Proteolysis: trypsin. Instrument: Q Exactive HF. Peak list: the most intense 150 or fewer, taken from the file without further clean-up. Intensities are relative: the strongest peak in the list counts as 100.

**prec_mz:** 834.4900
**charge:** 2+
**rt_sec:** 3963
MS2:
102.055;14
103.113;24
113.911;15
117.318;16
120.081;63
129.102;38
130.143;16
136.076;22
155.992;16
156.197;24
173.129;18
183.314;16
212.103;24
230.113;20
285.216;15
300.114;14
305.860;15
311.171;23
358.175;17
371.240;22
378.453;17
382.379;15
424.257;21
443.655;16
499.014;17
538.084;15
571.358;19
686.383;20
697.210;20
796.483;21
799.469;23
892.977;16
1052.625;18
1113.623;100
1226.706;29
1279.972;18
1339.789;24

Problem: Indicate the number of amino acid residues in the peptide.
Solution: A total of 16 residues.

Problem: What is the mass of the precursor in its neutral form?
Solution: From (m/z − 1.00728) × 2 we get 1666.965 Da.

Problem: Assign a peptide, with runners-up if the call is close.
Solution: AGTVLLNSLLDTVPVR
Confidence: 99%

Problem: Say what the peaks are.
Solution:
212.103 → b3-18
230.113 → b3
311.171 → b4-18
371.240 → y3
424.257 → b5-18
571.358 → y5
686.383 → y6
799.469 → y7
1113.623 → y10
1226.706 → y11
1339.789 → y12

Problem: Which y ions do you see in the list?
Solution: y3, y5, y6, y7, y10, y11 and y12.

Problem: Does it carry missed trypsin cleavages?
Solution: There are none.